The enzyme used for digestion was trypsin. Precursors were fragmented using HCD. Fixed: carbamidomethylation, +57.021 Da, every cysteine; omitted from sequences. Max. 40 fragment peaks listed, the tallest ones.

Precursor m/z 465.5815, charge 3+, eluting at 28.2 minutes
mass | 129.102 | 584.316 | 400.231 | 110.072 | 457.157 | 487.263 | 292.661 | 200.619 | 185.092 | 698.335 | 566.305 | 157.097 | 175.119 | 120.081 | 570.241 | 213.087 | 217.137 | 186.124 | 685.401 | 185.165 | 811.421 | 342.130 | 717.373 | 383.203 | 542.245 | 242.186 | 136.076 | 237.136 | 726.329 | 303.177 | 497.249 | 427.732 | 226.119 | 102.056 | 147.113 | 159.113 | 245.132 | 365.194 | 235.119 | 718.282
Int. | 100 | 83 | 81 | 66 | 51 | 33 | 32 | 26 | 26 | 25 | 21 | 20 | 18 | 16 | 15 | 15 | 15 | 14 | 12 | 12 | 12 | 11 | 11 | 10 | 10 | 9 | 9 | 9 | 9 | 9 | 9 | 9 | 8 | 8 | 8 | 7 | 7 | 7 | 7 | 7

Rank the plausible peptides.
  IKPDEDLPSPGAR - confident, 99%

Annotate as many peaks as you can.
102.056	imm. E
157.097	PS-CO internal
175.119	y1
185.092	PS internal
200.619	y4++
213.087	PD internal
226.119	PGA internal
242.186	b2
292.661	y6++
303.177	y3
342.130	PDE internal
383.203	y4-NH3
400.231	y4
457.157	PDED internal
487.263	y5
566.305	y6-H2O
570.241	PDEDL internal
584.316	y6
698.335	b6
811.421	b7

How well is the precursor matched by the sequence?
m/z (calc) = 465.5807; error = +1.8 ppm.

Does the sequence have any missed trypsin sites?
Zero missed sites.

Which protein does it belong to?
Transcriptional activator GLI3 (GLI3, P10071), residues 437 to 449.

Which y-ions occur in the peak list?
y1, y3, y4, y5 and y6.